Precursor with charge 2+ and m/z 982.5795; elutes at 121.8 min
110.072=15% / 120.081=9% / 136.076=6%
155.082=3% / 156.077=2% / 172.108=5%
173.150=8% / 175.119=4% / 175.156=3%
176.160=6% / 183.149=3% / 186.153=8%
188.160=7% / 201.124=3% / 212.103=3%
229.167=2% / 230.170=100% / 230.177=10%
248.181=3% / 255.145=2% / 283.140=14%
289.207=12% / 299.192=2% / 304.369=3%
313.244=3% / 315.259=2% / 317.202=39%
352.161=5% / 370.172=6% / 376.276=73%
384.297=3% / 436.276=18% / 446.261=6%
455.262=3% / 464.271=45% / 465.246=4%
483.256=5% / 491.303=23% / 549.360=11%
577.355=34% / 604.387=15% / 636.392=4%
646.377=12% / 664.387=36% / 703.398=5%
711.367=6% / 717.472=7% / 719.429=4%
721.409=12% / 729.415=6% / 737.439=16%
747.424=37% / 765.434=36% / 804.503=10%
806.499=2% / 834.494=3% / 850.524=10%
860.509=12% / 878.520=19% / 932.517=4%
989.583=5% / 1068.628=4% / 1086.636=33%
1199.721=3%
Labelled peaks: F immonium (120.081) | int(PG) (155.082) | int(LS) (201.124) | tag ion (230.170) | int(PGQ) (283.140) | a1 (289.207) | b1 (317.202) | int(PGQS) (370.172) | y1 (376.276) | a2 (436.276) | b2-H2O (446.261) | b2 (464.271) | int(PGQSL) (483.256) | y2 (491.303) | a3 (549.360) | b3 (577.355) | y3 (604.387) | a4 (636.392) | b4-H2O (646.377) | b4 (664.387) | y4 (717.472) | a5 (737.439) | b5-H2O (747.424) | b5 (765.434) | y5 (804.503) | a6 (850.524) | b6-H2O (860.509) | b6 (878.520) | y7 (989.583) | y8-H2O (1068.628) | y8 (1086.636) | y9 (1199.721)
Call: (tmt)-SFLSTLPGQSLIDK(tmt)
Conf.: 99%
Other candidates: none close
Calculated monoisotopic mass: 1963.1396 Da | Precursor error: +2.5 ppm | Cleavages seen: 12 of 13 | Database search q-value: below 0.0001 | Taxon: Homo sapiens

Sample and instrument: The sample was prepared from Homo sapiens. Conditions of this sample: run type: fraction series; material: cells; fraction: 7. For digestion, trypsin was used. Note that the data were acquired on Q Exactive HF with HCD fragmentation.